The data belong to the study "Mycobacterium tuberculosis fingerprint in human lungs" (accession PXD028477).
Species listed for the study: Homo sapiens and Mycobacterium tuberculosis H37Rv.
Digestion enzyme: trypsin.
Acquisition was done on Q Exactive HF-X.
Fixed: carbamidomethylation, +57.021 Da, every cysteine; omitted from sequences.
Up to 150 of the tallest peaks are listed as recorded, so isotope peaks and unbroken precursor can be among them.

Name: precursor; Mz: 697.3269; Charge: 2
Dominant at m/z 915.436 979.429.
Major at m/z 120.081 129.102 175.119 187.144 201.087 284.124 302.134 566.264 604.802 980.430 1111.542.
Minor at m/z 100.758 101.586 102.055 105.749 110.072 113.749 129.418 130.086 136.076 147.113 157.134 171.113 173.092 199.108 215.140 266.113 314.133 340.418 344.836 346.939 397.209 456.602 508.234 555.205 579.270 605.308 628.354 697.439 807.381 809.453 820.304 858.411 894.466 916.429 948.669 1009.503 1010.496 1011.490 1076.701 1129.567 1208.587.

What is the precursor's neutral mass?
Evaluating 2 × (m/z − 1.00728) gives 1392.639 Da.

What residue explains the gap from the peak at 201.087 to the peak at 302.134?
Subtraction gives 101.047, which matches the residue mass of threonine (T) (101.048).

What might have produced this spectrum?
AETLGDDIAWM[Oxidation]R
Estimated confidence: 99%

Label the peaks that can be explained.
102.055 [E immonium], 173.092 [a2], 175.119 [y1], 201.087 [b2], 284.124 [b3-H2O], 302.134 [b3], 397.209 [b4-H2O], 508.234 [y3], 579.270 [y4], 628.354 [y5-CH4SO], 807.381 [y6], 858.411 [y7-CH4SO], 915.436 [y8-CH4SO], 979.429 [y8], 980.430 [y8 M+1], 1129.567 [y10-CH4SO]

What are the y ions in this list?
y1, y3, y4, y6 and y8.

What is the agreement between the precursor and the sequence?
Against the calculated m/z of 697.3245, the error is +3.5 ppm.